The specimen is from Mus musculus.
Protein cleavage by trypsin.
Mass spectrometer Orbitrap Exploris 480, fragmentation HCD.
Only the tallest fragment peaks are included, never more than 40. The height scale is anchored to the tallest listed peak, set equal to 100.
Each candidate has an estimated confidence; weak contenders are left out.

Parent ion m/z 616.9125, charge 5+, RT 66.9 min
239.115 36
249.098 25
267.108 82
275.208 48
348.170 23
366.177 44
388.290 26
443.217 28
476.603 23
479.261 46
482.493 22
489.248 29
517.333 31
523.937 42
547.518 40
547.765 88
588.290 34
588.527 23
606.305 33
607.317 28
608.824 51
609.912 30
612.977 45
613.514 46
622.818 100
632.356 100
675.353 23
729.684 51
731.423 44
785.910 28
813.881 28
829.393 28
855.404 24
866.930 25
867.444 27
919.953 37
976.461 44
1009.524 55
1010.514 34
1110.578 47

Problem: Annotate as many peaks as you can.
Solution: {"y2": 275.208, "y3": 388.290, "y4": 517.333, "y5": 632.356, "y6": 731.423, "y8": 1009.524, "y9": 1110.578, "y10++": 606.305, "y13++": 813.881, "y15+++": 612.977, "b2": 267.108, "b3": 366.177, "b4": 479.261, "b11++": 622.818, "b14+++": 523.937, "b15++": 866.930, "b19+++": 729.684, "b22+++": 855.404, "b2-H2O": 249.098, "b3-H2O": 348.170, "a2": 239.115, "precursor-NH3^5": 613.514}

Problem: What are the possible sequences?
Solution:
1) HEVLKENGVTHPIDYHTTDYVDEIKK (99%)

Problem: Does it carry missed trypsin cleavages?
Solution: Cleavage did not occur after K5 and K25; the total is 2.

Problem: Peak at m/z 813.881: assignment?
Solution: Peak m/z 813.881 -> y13++: the last 13 residues (DYHTTDYVDEIKK), charge 2+.

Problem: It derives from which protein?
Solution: Synaptic vesicle membrane protein VAT-1 homolog (Vat1, Q62465), residues 239 to 264.

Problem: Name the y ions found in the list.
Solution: y2, y3, y4, y5, y6, y8, y9, y10, y13 and y15.